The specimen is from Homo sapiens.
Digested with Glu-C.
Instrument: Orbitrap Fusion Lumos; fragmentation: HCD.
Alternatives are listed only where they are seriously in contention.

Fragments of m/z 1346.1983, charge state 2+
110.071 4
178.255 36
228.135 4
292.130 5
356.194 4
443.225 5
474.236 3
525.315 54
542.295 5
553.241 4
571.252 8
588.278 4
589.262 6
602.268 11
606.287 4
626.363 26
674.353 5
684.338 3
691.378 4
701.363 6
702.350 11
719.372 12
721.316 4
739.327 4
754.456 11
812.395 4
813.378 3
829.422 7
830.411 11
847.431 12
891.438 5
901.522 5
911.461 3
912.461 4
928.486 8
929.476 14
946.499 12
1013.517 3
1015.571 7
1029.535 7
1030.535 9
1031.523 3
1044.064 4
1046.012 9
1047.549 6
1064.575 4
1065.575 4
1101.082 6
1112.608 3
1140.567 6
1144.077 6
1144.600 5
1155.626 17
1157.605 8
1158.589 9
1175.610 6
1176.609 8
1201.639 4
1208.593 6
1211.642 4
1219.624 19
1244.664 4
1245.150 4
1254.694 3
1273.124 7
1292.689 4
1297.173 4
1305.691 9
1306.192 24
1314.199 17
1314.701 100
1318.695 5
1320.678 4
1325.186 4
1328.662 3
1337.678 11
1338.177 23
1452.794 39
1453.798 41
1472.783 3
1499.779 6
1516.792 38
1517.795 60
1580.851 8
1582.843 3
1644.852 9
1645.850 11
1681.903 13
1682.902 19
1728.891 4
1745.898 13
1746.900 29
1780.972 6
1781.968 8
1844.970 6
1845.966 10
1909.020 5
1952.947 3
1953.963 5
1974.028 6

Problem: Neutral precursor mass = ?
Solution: Evaluating 2 × (m/z − 1.00728) gives 2690.382 Da.

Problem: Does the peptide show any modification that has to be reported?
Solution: Yes: oxidation on M16.

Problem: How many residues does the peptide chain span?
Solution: Number of residues: 25.

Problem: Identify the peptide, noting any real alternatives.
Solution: FGSLSNLQVTQPTVGM[+15.9949]NFKTPRGPV
How sure: 99%

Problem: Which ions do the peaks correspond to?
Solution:
525.315 → y5
626.363 → y6
754.456 → y7
901.522 → y8
1015.571 → y9
1219.624 → y11
1318.695 → y12
1516.792 → y14
1644.852 → y15
1745.898 → y16
1844.970 → y17
292.130 → b3
606.287 → b6
719.372 → b7
847.431 → b8
946.499 → b9
1047.549 → b10
1175.610 → b11
1472.783 → b14
1144.600 → y10-H2O
1155.626 → y11-CH4SO
1254.694 → y12-CH4SO
1452.794 → y14-CH4SO
1499.779 → y14-NH3
1580.851 → y15-CH4SO
1681.903 → y16-CH4SO
1780.972 → y17-CH4SO
1909.020 → y18-CH4SO
474.236 → b5-H2O
588.278 → b6-H2O
589.262 → b6-NH3
701.363 → b7-H2O
702.350 → b7-NH3
829.422 → b8-H2O
830.411 → b8-NH3
928.486 → b9-H2O
929.476 → b9-NH3
1029.535 → b10-H2O
1157.605 → b11-H2O
1158.589 → b11-NH3
691.378 → a7
1314.199 → p-CH4SO++
1337.678 → p-NH3++
356.194 → internal NLQ
443.225 → internal SNLQ
1176.609 → b11 isotope
1338.177 → p-NH3++ isotope
1453.798 → y14-CH4SO isotope
1517.795 → y14 isotope
1645.850 → y15 isotope
1682.902 → y16-CH4SO isotope
1781.968 → y17-CH4SO isotope
1845.966 → y17 isotope

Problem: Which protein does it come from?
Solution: Small ribosomal subunit protein eS17 (RPS17, P08708), residues 111 to 135.

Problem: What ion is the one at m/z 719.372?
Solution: The m/z 719.372 peak is b7, meaning the first 7 residues (FGSLSNL), charge 1+.

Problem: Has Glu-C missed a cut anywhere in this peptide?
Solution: No.